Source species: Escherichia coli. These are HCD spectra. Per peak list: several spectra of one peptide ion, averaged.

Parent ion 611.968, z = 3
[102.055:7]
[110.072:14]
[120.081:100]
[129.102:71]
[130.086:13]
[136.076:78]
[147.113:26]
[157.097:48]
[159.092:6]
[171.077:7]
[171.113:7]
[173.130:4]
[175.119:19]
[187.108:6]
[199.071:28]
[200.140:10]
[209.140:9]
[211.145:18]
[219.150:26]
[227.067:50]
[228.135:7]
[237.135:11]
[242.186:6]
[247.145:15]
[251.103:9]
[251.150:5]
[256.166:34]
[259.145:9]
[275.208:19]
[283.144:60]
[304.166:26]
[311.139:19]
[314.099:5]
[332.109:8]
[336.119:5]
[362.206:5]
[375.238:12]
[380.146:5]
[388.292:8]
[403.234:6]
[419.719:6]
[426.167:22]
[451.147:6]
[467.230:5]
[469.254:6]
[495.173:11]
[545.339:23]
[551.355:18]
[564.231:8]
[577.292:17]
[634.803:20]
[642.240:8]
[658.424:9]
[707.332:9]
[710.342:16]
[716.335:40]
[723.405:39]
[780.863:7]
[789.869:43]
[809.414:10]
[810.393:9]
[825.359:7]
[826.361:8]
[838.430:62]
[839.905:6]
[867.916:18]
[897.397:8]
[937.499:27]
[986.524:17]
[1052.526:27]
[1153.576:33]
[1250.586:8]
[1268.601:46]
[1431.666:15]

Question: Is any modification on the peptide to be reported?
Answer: No, none to report.

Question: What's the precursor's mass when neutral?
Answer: (m/z − 1.00728) × 3 = 1832.882 Da.

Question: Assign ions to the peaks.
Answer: y1 at 147.113, y2 at 275.208, y3 at 388.292, y4 at 551.355, y6 at 723.405, y6²⁺ at 362.206, y7 at 838.430, y7²⁺ at 419.719, y8 at 937.499, y8²⁺ at 469.254, y9 at 1052.526, y10 at 1153.576, y10²⁺ at 577.292, y11 at 1268.601, y11²⁺ at 634.803, y12 at 1431.666, y12²⁺ at 716.335, y13²⁺ at 789.869, y15²⁺ at 867.916, b2 at 157.097, b3 at 256.166, b4 at 403.234, b8 at 897.397, y1-NH3 at 130.086, y11-H2O at 1250.586, y12-H2O²⁺ at 707.332, y13-H2O²⁺ at 780.863, a2 at 129.102, a4 at 375.238, VF-CO internal at 219.150, LK internal at 242.186, VF internal at 247.145, FY-CO internal at 283.144, GVF internal at 304.166, FY internal at 311.139, DTD-H2O internal at 314.099, DTD internal at 332.109, GDY internal at 336.119, YDT internal at 380.146, FYD internal at 426.167, DGDY internal at 451.147, GVFY internal at 467.230, YDTD internal at 495.173, imm(F) at 120.081, imm(Y) at 136.076

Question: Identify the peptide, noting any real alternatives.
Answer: VGVFYDTDVDGDYLKK, probability 0.99

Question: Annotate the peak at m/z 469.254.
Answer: m/z 469.254 is due to y8²⁺, that is, the last 8 residues (VDGDYLKK), charge 2+.

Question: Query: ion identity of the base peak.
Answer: m/z: 120.081 | Ion: imm(F) | Description: the immonium ion of phenylalanine

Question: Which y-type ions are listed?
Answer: y1, y2, y3, y4, y6, y7, y8, y9, y10, y11, y12, y13 and y15.

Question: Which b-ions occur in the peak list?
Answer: b2, b3, b4 and b8.